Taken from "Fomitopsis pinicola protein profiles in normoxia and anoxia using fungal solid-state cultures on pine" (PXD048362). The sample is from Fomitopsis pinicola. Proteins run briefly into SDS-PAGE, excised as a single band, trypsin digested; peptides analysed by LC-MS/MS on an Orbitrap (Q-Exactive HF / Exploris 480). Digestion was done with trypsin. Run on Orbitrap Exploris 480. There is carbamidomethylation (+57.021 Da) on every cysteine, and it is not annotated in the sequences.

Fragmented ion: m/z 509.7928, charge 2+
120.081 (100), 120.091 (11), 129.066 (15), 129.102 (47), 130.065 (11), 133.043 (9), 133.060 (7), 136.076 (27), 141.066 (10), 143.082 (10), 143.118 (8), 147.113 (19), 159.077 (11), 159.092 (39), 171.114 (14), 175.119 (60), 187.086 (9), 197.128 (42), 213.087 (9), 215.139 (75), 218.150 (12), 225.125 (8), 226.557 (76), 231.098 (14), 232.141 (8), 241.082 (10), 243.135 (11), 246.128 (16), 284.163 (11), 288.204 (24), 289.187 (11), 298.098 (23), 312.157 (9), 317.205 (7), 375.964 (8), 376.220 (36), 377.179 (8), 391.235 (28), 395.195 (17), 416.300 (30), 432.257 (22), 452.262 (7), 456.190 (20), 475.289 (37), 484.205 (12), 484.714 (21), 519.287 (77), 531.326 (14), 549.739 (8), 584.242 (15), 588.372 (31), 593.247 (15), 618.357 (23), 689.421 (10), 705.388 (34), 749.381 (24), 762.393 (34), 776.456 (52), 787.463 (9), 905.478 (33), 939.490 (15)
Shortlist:
1. ELSTLVSAAK - confident, 99%
Monoisotopic mass: 1017.5706 Da; Mass error: +0.4 ppm; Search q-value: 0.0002; Observed mass: 1017.571 Da; Residues the ladder does not order: E1-L2
Peak identities: {"215.14": "a2", "776.46": "y8", "129.10": "y1-H2O", "475.29": "y5", "376.22": "y4", "588.37": "y6", "147.11": "y1", "218.15": "y2", "243.14": "b2", "289.19": "y3", "689.42": "y7", "312.16": "b3-H2O", "225.13": "b2-H2O"}